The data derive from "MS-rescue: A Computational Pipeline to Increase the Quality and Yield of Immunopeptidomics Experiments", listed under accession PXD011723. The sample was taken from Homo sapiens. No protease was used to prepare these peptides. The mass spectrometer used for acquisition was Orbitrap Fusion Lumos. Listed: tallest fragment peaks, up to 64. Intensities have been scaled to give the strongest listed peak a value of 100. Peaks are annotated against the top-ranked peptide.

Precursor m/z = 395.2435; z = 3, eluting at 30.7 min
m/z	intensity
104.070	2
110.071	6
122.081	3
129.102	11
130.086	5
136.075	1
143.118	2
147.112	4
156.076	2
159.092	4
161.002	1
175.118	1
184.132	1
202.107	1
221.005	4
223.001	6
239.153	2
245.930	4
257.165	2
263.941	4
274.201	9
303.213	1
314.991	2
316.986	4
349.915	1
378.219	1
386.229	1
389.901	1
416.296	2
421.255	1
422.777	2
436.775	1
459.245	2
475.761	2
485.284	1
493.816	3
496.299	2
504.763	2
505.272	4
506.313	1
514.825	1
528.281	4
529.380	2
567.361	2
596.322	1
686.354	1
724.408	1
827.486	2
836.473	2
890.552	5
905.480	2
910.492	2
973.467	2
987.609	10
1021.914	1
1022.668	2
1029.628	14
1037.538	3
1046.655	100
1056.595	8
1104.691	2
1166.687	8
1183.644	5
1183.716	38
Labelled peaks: 156.08 = y1 | 459.25 = y3 | 257.17 = b4++ | 436.78 = b7++ | 514.83 = b8++ | 496.30 = b4-NH3 | 506.31 = b8-NH3++ | 1183.72 = precursor | 110.07 = Imm-H
Match: RLSRIVFRH (90%)
Molecular formula: C53H90N20O11; Theoretical neutral mass: 1182.7098 Da; Explained intensity: 17%; Bond coverage: 4 of 8; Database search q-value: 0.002; Protein match: Small ribosomal subunit protein uS14m (MRPS14, O60783); Location: 105-113; Organism: Homo sapiens; Observed mass: 1182.709 Da